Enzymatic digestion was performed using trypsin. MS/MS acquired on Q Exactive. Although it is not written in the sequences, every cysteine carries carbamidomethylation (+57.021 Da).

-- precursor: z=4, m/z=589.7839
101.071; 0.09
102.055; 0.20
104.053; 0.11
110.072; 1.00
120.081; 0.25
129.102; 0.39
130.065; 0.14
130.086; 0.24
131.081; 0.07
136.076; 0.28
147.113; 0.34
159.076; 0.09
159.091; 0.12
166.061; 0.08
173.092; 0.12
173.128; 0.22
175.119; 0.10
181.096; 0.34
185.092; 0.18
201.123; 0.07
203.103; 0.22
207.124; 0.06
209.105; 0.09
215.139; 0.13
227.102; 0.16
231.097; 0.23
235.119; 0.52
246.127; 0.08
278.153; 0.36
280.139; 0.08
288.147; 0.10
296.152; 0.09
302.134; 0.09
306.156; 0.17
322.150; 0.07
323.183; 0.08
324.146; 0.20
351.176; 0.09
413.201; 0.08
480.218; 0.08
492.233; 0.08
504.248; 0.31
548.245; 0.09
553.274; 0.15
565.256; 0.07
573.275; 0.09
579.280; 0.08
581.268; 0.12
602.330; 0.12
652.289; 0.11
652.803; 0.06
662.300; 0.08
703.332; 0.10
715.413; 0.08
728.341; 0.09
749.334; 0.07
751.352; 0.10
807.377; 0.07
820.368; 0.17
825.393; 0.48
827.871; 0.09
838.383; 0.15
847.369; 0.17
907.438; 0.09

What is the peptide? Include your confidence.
{"APHWTSASLTEAAAHPHSPEMK": "firm"}

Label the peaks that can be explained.
  147.113 y(1)
  278.153 y(2)
  504.248 y(4)
  728.341 y(6)
  825.393 y(7)
  413.201 y(7)^2
  652.803 y(12)^2
  703.332 y(13)^2
  306.156 b(3)
  492.233 b(4)
  751.352 b(7)
  838.383 b(8)
  129.102 y(1)-H2O
  130.086 y(1)-NH3
  573.275 y(5)-H2O
  807.377 y(7)-H2O
  579.280 y(11)-H2O^2
  288.147 b(3)-H2O
  662.300 b(6)-H2O
  820.368 b(8)-H2O
  131.081 int SA-CO
  159.076 int SA
  173.128 int SL-CO
  185.092 int SP
  201.123 int SL
  203.103 int TE-CO
  207.124 int PH-CO
  209.105 int AH
  215.139 int LT
  227.102 int PE
  231.097 int TE
  235.119 int PH
  280.139 int AAH
  296.152 int HW-CO
  302.134 int TEA
  322.150 int PHS
  324.146 int HW
  351.176 int AAAH
  548.245 int PHSPE
  102.055 immonium E
  104.053 immonium M
  110.072 immonium H
  159.091 immonium W

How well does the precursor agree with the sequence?
The expected m/z is 589.7839, making the error -0.1 ppm.

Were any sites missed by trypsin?
None present.